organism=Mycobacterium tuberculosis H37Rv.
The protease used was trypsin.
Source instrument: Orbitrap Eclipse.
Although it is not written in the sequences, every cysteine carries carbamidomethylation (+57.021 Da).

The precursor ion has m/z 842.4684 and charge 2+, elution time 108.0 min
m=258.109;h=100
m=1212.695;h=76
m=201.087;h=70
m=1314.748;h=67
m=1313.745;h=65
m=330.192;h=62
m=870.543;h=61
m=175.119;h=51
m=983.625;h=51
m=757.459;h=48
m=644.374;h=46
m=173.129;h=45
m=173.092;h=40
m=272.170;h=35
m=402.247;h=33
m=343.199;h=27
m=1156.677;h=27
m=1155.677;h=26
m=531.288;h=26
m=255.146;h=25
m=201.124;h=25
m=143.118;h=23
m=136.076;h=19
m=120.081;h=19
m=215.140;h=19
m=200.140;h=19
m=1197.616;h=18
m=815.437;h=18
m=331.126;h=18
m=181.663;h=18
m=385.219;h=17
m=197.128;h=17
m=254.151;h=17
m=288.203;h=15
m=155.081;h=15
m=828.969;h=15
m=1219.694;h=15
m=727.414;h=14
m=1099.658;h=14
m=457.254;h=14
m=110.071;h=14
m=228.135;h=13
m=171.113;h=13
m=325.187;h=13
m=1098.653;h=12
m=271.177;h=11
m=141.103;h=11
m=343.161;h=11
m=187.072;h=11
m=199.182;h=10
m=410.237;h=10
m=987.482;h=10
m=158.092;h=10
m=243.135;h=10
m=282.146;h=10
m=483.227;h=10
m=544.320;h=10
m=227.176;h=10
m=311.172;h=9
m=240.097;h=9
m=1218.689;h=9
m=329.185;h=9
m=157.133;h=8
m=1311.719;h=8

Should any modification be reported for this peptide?
The answer is no.

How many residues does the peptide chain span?
Length: 16 residues.

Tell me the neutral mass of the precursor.
Subtract 1.00728 from the m/z and multiply the result by 2: 1682.922 Da.

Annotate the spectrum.
175.119	y1+ +R
288.203	y2+ +I
402.247	y3+ +N
531.288	y4+ +E
644.374	y5+ +L
757.459	y6+ +L
870.543	y7+ +L
983.625	y8+ +I
1098.653	y9+ +D
1155.677	y10+ +G
1212.695	y11+ +G
1313.745	y12+ +T
201.087	b2+ +AE
258.109	b3+ +G
158.092	y1-NH3+
271.177	y2-NH3+
385.219	y3-NH3+
240.097	b3-H2O+
173.092	a2+
143.118	internal GL-CO
171.113	internal GL
187.072	internal EG
197.128	internal LT-H2O
199.182	internal IL-CO
200.140	internal NI-CO
215.140	internal LT
227.176	internal IL
228.135	internal NI
243.135	internal LE
329.185	internal GLTG
331.126	internal TGGD
343.161	internal GGDI
1099.658	y9+ isotope
1156.677	y10+ isotope
1314.748	y12+ isotope

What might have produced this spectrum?
AEGLTGGDILLLENIR - 99%

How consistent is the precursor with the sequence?
The m/z should be 842.4674 in theory, so the error is +1.2 ppm.

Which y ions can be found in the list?
y1, y2, y3, y4, y5, y6, y7, y8, y9, y10, y11 and y12.

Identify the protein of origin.
Phosphoglycerate kinase (pgk, P9WID1), residues 107 to 122.

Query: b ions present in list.
b2 and b3.